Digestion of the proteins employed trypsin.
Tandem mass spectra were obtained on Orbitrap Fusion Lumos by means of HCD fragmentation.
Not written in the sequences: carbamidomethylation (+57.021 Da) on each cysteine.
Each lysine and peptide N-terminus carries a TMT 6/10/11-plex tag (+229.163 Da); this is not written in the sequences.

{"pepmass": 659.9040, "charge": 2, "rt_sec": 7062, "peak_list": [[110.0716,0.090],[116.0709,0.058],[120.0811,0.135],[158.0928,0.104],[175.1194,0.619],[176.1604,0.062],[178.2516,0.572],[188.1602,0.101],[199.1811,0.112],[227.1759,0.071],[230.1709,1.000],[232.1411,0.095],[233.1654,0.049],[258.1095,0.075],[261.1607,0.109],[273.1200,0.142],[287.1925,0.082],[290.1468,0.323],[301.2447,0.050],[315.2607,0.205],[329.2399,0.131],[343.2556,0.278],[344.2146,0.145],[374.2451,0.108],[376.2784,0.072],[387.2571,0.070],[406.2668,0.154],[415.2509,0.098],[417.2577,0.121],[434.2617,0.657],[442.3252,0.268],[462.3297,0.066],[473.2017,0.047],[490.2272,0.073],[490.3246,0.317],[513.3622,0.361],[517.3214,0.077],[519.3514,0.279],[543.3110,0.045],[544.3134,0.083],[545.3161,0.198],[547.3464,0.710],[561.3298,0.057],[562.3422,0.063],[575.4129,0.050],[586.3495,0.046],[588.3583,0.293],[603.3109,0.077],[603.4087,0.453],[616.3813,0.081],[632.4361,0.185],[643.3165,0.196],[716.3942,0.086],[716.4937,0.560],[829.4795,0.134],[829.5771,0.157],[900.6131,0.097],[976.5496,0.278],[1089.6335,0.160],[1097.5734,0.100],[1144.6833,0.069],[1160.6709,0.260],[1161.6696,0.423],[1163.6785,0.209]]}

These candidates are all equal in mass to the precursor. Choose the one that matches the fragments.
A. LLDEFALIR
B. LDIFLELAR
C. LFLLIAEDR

Best fit: C
A count of matched b and y ions gives 4 for A, 4 for B and 14 for C.

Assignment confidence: 0.99
Marked peaks:
- y1, 175.1194
- y2, 290.1468
- y4, 490.2272
- y5, 603.3109
- y6, 716.3942
- y7, 829.4795
- y8, 976.5496
- b1, 343.2556
- b2, 490.3246
- b3, 603.4087
- b4, 716.4937
- b5, 829.5771
- b6, 900.6131
- b8, 1144.6833
- y1-NH3, 158.0928
- y2-NH3, 273.1200
- y4-NH3, 473.2017
- a1, 315.2607
- a2, 462.3297
- a3, 575.4129
- internal-FLL, 374.2451
- imm. F, 120.0811
- intact tag, 230.1709